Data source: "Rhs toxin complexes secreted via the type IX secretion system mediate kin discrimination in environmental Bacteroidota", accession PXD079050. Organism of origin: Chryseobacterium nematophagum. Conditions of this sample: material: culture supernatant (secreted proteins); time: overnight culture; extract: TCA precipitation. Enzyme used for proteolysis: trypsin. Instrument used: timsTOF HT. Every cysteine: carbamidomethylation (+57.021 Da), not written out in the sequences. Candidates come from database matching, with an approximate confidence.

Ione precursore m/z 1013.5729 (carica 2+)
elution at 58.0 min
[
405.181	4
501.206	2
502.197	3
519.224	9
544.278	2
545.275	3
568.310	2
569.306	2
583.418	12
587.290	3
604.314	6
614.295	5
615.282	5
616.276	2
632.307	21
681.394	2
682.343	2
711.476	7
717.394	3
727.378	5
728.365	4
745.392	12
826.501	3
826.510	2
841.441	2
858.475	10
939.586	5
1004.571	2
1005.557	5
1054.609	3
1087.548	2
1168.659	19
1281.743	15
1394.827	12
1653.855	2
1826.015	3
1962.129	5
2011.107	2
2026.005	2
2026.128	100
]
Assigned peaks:
ion	m/z
y5	583.418
y6	711.476
y7	826.501
y8	939.586
y9	1054.609
y10	1168.659
y11	1281.743
y12	1394.827
y16	1826.015
b4	405.181
b5	519.224
b6	632.307
b7	745.392
b8	858.475
b10	1087.548
b15	1653.855
b5-17	502.197
b6-64	568.310
b6-18	614.295
b6-17	615.282
b7-64	681.394
b7-18	727.378
b7-17	728.365
a6	604.314
a7	717.394
precursor-18^2	1004.571
precursor	2026.128
Match: LSGM[Oxidation]NIIINDLDQPLIIK
How sure: 99%
Also possible: none
Calculated monoisotopic mass: 2025.1180 Da
Explained intensity: 89%
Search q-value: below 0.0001
Protein match: starch synthase (D1631_15570, A0A3M7LAJ4)
Position in protein: 63-80
Protein's organism: Chryseobacterium nematophagum
Neutral mass: 2025.131 Da
Order taken from the database: L1-S2, G3-M4, P14-L15, I16-K18